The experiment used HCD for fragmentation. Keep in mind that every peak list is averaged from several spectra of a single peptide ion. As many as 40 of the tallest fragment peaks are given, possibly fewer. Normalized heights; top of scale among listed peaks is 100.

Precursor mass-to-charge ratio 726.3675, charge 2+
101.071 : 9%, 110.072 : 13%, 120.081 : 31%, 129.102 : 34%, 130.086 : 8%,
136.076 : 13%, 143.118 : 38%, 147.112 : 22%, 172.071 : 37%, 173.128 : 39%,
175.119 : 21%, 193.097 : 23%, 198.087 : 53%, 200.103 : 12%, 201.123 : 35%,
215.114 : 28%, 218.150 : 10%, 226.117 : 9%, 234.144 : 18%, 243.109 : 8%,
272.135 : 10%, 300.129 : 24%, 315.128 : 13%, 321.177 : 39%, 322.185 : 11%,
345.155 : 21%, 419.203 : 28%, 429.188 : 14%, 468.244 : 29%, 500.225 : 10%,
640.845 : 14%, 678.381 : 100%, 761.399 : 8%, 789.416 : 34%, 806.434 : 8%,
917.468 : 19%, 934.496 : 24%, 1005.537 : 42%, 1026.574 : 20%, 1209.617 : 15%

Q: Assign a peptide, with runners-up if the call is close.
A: GGGAGFAQQPLFSSK, probability 0.99

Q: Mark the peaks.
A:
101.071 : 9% [imm Q], 110.072 : 13% [?], 120.081 : 31% [imm F], 129.102 : 34% [y1-H2O], 130.086 : 8% [y1-NH3],
136.076 : 13% [?], 143.118 : 38% [?], 147.112 : 22% [y1], 172.071 : 37% [b3], 173.128 : 39% [?],
175.119 : 21% [?], 193.097 : 23% [?], 198.087 : 53% [?], 200.103 : 12% [internal AQ], 201.123 : 35% [?],
215.114 : 28% [a4], 218.150 : 10% [?], 226.117 : 9% [internal QP], 234.144 : 18% [y2], 243.109 : 8% [b4],
272.135 : 10% [a5], 300.129 : 24% [b5], 315.128 : 13% [?], 321.177 : 39% [y3], 322.185 : 11% [y3 13C],
345.155 : 21% [?], 419.203 : 28% [?], 429.188 : 14% [b6-H2O], 468.244 : 29% [y4], 500.225 : 10% [b7-H2O],
640.845 : 14% [?], 678.381 : 100% [y6], 761.399 : 8% [?], 789.416 : 34% [y7-NH3], 806.434 : 8% [y7],
917.468 : 19% [y8-NH3], 934.496 : 24% [y8], 1005.537 : 42% [y9], 1026.574 : 20% [?], 1209.617 : 15% [y11]

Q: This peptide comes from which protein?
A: UPF0441 protein YgiB (ygiB, P0ADT2), residues 136 to 150.

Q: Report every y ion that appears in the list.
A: y1, y2, y3, y4, y6, y7, y8, y9 and y11.